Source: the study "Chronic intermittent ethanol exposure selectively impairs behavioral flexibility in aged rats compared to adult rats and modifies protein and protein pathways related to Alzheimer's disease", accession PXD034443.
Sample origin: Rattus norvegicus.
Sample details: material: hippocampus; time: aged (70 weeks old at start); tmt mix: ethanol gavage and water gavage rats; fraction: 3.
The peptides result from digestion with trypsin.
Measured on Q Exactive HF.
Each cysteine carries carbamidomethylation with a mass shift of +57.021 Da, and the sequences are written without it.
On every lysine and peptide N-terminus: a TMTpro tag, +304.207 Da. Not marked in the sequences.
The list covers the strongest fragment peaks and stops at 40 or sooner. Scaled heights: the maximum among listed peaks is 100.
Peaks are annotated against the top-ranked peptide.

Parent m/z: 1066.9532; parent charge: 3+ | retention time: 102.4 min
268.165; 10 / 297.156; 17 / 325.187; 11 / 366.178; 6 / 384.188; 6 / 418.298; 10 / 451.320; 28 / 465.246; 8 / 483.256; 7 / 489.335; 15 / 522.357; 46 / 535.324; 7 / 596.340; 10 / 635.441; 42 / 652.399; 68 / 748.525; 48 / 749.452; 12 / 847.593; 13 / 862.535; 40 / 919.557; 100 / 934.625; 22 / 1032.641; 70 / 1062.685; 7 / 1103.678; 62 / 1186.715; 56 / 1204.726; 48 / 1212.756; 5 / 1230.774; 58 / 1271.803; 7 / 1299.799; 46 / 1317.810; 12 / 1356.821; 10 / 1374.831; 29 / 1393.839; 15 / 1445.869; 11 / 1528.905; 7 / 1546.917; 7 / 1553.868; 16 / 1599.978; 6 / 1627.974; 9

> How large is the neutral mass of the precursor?
3197.838 Da [(m/z − 1.00728) × 3].

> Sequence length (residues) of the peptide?
25 residues.

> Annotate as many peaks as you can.
919.557 → b(6)
1032.641 → b(7)
652.399 → b(3)
1103.678 → b(8)
1230.774 → y(9)
1186.715 → b(9)-H2O
1204.726 → b(9)
748.525 → y(4)
1299.799 → b(10)-H2O
522.357 → y(2)
635.441 → y(3)
862.535 → b(5)
1374.831 → b(11)
451.320 → y(1)
934.625 → y(6)
297.156 → int(PAQ)
1553.868 → y(11)
489.335 → b(2)
1393.839 → y(10)
847.593 → y(5)
1317.810 → b(10)
749.452 → b(4)
1445.869 → b(12)
418.298 → b(1)
268.165 → int(PLG)
1356.821 → b(11)-H2O
596.340 → int(PAQSVI)
1627.974 → b(14)-H2O
1546.917 → b(13)
483.256 → int(PAQSV)
1062.685 → y(7)
1528.905 → b(13)-H2O
384.188 → int(PAQS)
1212.756 → y(9)-H2O

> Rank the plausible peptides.
#1 IAYPLGLATLGATVCYPAQSVIIAK (0.99)

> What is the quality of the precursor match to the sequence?
The error is -0.2 ppm, given a calculated m/z of 1066.9534.

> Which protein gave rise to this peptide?
MICOS complex subunit (Apool, A6IV95), residues 138 to 162; number of other genes with the same peptide: 1.